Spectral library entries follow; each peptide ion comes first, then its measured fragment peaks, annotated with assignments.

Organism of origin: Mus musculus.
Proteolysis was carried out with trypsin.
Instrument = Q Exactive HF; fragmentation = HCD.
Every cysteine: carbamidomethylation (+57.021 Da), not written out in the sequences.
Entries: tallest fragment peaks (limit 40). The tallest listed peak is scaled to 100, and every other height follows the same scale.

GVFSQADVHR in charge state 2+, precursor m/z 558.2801
moz 120.0807 rel_int 100.0 ann imm F
moz 129.1020 rel_int 54.1 ann a2
moz 130.0859 rel_int 8.3
moz 136.0750 rel_int 8.7
moz 147.1122 rel_int 13.4
moz 157.0966 rel_int 12.9 ann b2
moz 158.0917 rel_int 5.5 ann y1-NH3
moz 175.1184 rel_int 29.2 ann y1
moz 207.1112 rel_int 8.8
moz 216.0975 rel_int 6.3 ann int(SQ)
moz 226.1176 rel_int 8.0
moz 234.1446 rel_int 10.4
moz 235.1105 rel_int 8.0
moz 246.1803 rel_int 18.4
moz 255.1439 rel_int 12.6
moz 256.1469 rel_int 15.5
moz 258.1471 rel_int 4.8
moz 268.1640 rel_int 4.4
moz 286.1757 rel_int 7.6
moz 295.1505 rel_int 4.3 ann y2-NH3
moz 296.1591 rel_int 20.0
moz 304.1644 rel_int 6.1 ann b3
moz 312.1790 rel_int 9.0 ann y2
moz 314.1700 rel_int 31.9
moz 339.2013 rel_int 4.4
moz 345.1649 rel_int 7.2
moz 354.1798 rel_int 4.2 ann y6-H2O 2+
moz 354.6744 rel_int 7.0 ann y6-NH3 2+
moz 406.7035 rel_int 6.4 ann y7 2+
moz 411.2444 rel_int 22.4 ann y3
moz 513.3133 rel_int 10.3
moz 526.2693 rel_int 13.9 ann y4
moz 540.3169 rel_int 5.9
moz 597.3081 rel_int 32.4 ann y5
moz 708.3447 rel_int 7.1 ann y6-NH3
moz 725.3658 rel_int 18.7 ann y6
moz 795.3664 rel_int 5.5 ann y7-NH3
moz 812.3980 rel_int 43.6 ann y7
moz 942.4698 rel_int 6.3
moz 959.4651 rel_int 23.7 ann y8
Probability: 99%

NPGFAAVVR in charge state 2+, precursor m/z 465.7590
moz 120.0806 rel_int 72.2 ann imm F
moz 129.0656 rel_int 9.7
moz 129.1019 rel_int 100.0
moz 130.0650 rel_int 10.9
moz 130.0861 rel_int 50.4
moz 136.0753 rel_int 53.8
moz 141.1023 rel_int 6.0
moz 143.1173 rel_int 14.6
moz 147.0761 rel_int 8.9
moz 147.1122 rel_int 51.3
moz 155.0808 rel_int 16.2
moz 157.0965 rel_int 67.5
moz 158.0923 rel_int 14.7 ann y1-NH3
moz 159.0912 rel_int 13.0
moz 171.1122 rel_int 9.7
moz 173.1278 rel_int 25.1
moz 175.1185 rel_int 57.7 ann y1
moz 183.1123 rel_int 12.5
moz 195.0757 rel_int 14.9 ann b2-NH3
moz 197.1274 rel_int 9.1
moz 201.1227 rel_int 14.9
moz 205.0995 rel_int 36.7
moz 212.1020 rel_int 15.7 ann b2
moz 226.1536 rel_int 9.9
moz 233.0945 rel_int 12.6
moz 242.1483 rel_int 10.5 ann int(AAV)
moz 244.1645 rel_int 51.5
moz 253.0914 rel_int 10.2
moz 312.1337 rel_int 19.5
moz 325.1855 rel_int 14.7
moz 341.2177 rel_int 28.8 ann int(AAVV)
moz 343.1964 rel_int 10.2
moz 360.0282 rel_int 5.8
moz 361.0253 rel_int 17.4
moz 362.0247 rel_int 31.4
moz 444.2893 rel_int 29.7 ann y4
moz 448.7342 rel_int 9.8
moz 515.3279 rel_int 26.2 ann y5
moz 662.3954 rel_int 22.8 ann y6
moz 719.4179 rel_int 27.6 ann y7
Probability: 99%

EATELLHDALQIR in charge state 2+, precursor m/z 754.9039
moz 120.0806 rel_int 40.2
moz 129.1022 rel_int 34.9
moz 130.0501 rel_int 39.6
moz 130.0862 rel_int 14.0
moz 136.0756 rel_int 100.0
moz 147.0759 rel_int 65.3
moz 147.1126 rel_int 18.5
moz 158.0922 rel_int 8.2 ann y1-NH3
moz 159.0909 rel_int 14.4
moz 175.1187 rel_int 74.0 ann y1
moz 185.0920 rel_int 17.7
moz 199.1801 rel_int 13.5
moz 201.0865 rel_int 7.6 ann b2
moz 201.1227 rel_int 17.8
moz 213.0863 rel_int 15.0
moz 216.0972 rel_int 8.2
moz 217.1355 rel_int 7.4
moz 222.1066 rel_int 20.0
moz 231.0969 rel_int 15.1
moz 243.1336 rel_int 7.3
moz 244.0921 rel_int 16.0
moz 244.1649 rel_int 27.1
moz 260.1601 rel_int 26.9
moz 282.1077 rel_int 19.6
moz 289.1627 rel_int 13.1
moz 389.1801 rel_int 16.3
moz 395.1549 rel_int 15.1
moz 413.1748 rel_int 34.4
moz 426.7379 rel_int 15.0 ann y7 2+
moz 431.1746 rel_int 7.5 ann b4
moz 512.2458 rel_int 7.5
moz 600.3787 rel_int 28.4 ann y5
moz 715.4091 rel_int 35.4 ann y6
moz 723.2965 rel_int 14.5
moz 732.3007 rel_int 7.5
moz 837.3228 rel_int 12.2
moz 852.4697 rel_int 64.6 ann y7
moz 916.4188 rel_int 15.4
moz 965.5483 rel_int 37.9 ann y8
moz 1078.6349 rel_int 14.1 ann y9
Probability: 99%

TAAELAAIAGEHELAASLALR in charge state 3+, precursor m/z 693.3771
moz 120.0807 rel_int 19.1
moz 129.1021 rel_int 12.5
moz 145.0968 rel_int 87.0 ann a2
moz 157.1332 rel_int 13.6 ann int(LA-CO)
moz 173.0917 rel_int 100.0 ann b2
moz 175.1187 rel_int 29.7 ann y1
moz 185.1279 rel_int 17.1 ann int(LA)
moz 201.0862 rel_int 33.5 ann int(AE)
moz 233.0950 rel_int 22.3
moz 235.1185 rel_int 12.4
moz 244.1286 rel_int 32.4 ann b3
moz 256.1648 rel_int 24.0 ann int(LAA)
moz 261.0895 rel_int 29.3
moz 272.1234 rel_int 13.1 ann int(AAE)
moz 314.1701 rel_int 21.9 ann int(AEL)
moz 373.1707 rel_int 20.5 ann b4
moz 376.2587 rel_int 17.9
moz 385.2060 rel_int 16.2 ann int(AAEL)
moz 434.7054 rel_int 14.9
moz 456.2437 rel_int 13.2
moz 540.8110 rel_int 21.6 ann y10 2+
moz 630.3915 rel_int 20.5 ann y6
moz 633.8424 rel_int 13.1 ann y12 2+
moz 634.2832 rel_int 17.7
moz 669.3605 rel_int 31.2 ann y13 2+
moz 701.4285 rel_int 32.9 ann y7
moz 725.9024 rel_int 20.9 ann y14 2+
moz 761.4214 rel_int 27.2 ann y15 2+
moz 771.4524 rel_int 25.4
moz 788.3725 rel_int 15.1
moz 796.9388 rel_int 39.2 ann y16 2+
moz 814.5134 rel_int 33.4 ann y8
moz 853.4839 rel_int 21.3 ann y17 2+
moz 868.4032 rel_int 74.7
moz 943.5563 rel_int 39.8 ann y9
moz 953.5241 rel_int 15.2 ann y19 2+
moz 981.4842 rel_int 12.4
moz 1080.6108 rel_int 32.2 ann y10
moz 1266.6737 rel_int 38.5 ann y12
moz 1337.7131 rel_int 43.7 ann y13
Probability: 99%

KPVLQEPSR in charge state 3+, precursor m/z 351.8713
moz 120.0807 rel_int 21.4
moz 129.1019 rel_int 44.4
moz 130.0864 rel_int 14.4
moz 131.0810 rel_int 21.3
moz 136.0754 rel_int 28.1
moz 147.1123 rel_int 19.5
moz 158.0918 rel_int 19.7 ann y1-NH3
moz 159.0760 rel_int 12.1
moz 169.1332 rel_int 17.8 ann int(PV-CO)
moz 173.1279 rel_int 9.8
moz 175.1184 rel_int 72.1 ann y1
moz 180.1050 rel_int 14.9 ann y3 2+
moz 185.1643 rel_int 34.4
moz 197.1278 rel_int 18.4 ann int(PV)
moz 201.1222 rel_int 9.8
moz 226.1541 rel_int 20.5 ann b2
moz 234.1445 rel_int 11.2
moz 241.0807 rel_int 10.6
moz 245.1234 rel_int 16.4 ann y2-NH3
moz 262.1500 rel_int 31.6 ann y2
moz 280.1755 rel_int 8.3
moz 290.1850 rel_int 9.6
moz 307.2123 rel_int 30.2 ann b3-H2O
moz 325.2224 rel_int 43.9 ann b3
moz 339.2397 rel_int 8.6
moz 341.1905 rel_int 11.2 ann y3-H2O
moz 359.2017 rel_int 100.0 ann y3
moz 400.2682 rel_int 9.6
moz 438.3076 rel_int 40.8 ann b4
moz 446.2706 rel_int 28.5
moz 455.3319 rel_int 17.7
moz 470.2347 rel_int 14.2 ann y4-H2O
moz 488.2450 rel_int 12.9 ann y4
moz 490.2604 rel_int 45.8
moz 497.3179 rel_int 35.6
moz 545.3411 rel_int 17.2
moz 566.3656 rel_int 12.5 ann b5
moz 581.2635 rel_int 14.2
moz 589.3279 rel_int 17.2
moz 610.4006 rel_int 9.4
Probability: 99%

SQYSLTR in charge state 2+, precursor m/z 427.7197
moz 120.0805 rel_int 13.2
moz 126.0546 rel_int 5.4
moz 129.1018 rel_int 16.0
moz 130.0863 rel_int 8.1
moz 136.0754 rel_int 18.9 ann imm Y
moz 141.1015 rel_int 5.9
moz 147.1122 rel_int 10.9
moz 158.0915 rel_int 8.3 ann y1-NH3
moz 159.1118 rel_int 4.6
moz 164.0335 rel_int 10.9
moz 173.1275 rel_int 9.5 ann int(SL-CO)
moz 175.1183 rel_int 42.6 ann y1
moz 181.0601 rel_int 25.7
moz 185.1642 rel_int 4.0
moz 188.1016 rel_int 4.0 ann a2
moz 198.0866 rel_int 4.6 ann b2-H2O
moz 199.0708 rel_int 12.1 ann b2-NH3
moz 201.1227 rel_int 30.0 ann int(SL)
moz 216.0972 rel_int 38.4 ann b2
moz 229.1169 rel_int 5.5
moz 247.1058 rel_int 4.2
moz 251.1015 rel_int 5.7 ann int(YS)
moz 258.1434 rel_int 5.3
moz 259.1389 rel_int 16.2 ann y2-NH3
moz 272.1953 rel_int 4.7
moz 276.1661 rel_int 12.5 ann y2
moz 346.1733 rel_int 5.0
moz 347.1890 rel_int 4.1
moz 375.1992 rel_int 4.7 ann y6-H2O 2+
moz 389.2490 rel_int 10.5 ann y3
moz 425.2599 rel_int 5.4
moz 476.2813 rel_int 46.5 ann y4
moz 554.3207 rel_int 5.2
moz 593.2857 rel_int 5.1
moz 621.3328 rel_int 6.4 ann y5-H2O
moz 622.3184 rel_int 5.1 ann y5-NH3
moz 624.3493 rel_int 5.2
moz 625.3580 rel_int 16.0
moz 639.3434 rel_int 100.0 ann y5
moz 750.3760 rel_int 22.6 ann y6-NH3
Probability: 99%